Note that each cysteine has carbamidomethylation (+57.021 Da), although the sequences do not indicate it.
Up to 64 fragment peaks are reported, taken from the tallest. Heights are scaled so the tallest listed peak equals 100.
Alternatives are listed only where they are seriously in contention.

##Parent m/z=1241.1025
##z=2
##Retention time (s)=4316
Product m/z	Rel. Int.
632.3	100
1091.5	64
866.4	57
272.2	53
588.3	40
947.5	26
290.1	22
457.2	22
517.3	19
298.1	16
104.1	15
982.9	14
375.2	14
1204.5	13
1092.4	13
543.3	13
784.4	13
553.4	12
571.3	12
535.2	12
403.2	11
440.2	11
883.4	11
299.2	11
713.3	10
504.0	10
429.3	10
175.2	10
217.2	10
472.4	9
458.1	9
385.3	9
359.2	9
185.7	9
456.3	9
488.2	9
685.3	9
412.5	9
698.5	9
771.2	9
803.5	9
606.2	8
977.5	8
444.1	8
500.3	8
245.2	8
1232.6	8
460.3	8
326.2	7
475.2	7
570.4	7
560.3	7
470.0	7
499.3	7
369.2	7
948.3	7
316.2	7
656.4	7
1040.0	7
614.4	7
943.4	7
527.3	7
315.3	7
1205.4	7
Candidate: ASMINAPLSSASFLPQPHPGNCGK
Certainty: 0.90
Intensity explained: 62%
Cleavages seen: 10 of 23
Neutral mass: 2480.190 Da
Marked peaks: 104.1 (immonium M); 272.2 (b3-H2O); 290.1 (b3); 375.2 (a4); 385.3 (b4-H2O); 403.2 (b4); 460.3 (y4-H2O); 499.3 (b5-H2O); 500.3 (b5-NH3); 517.3 (b5); 535.2 (y5); 560.3 (a6); 570.4 (b6-H2O); 571.3 (b6-NH3); 588.3 (b6); 614.4 (y6-H2O); 632.3 (y6); 685.3 (b7); 866.4 (y8); 947.5 (y18++); 977.5 (y9-NH3); 982.9 (y19++); 1040.0 (y20++); 1091.5 (y10); 1092.4 (y10 isotope); 1204.5 (y11); 1205.4 (y11 isotope)

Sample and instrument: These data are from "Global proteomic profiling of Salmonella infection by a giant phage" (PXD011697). The sample: organism: Salmonella enterica serovar Typhimurium; material: cells; medium: M9CA medium with glucose. Digestion was done with trypsin. Instrument used: Orbitrap Fusion Lumos. Expect fragment mass errors of up to 0.5 m/z.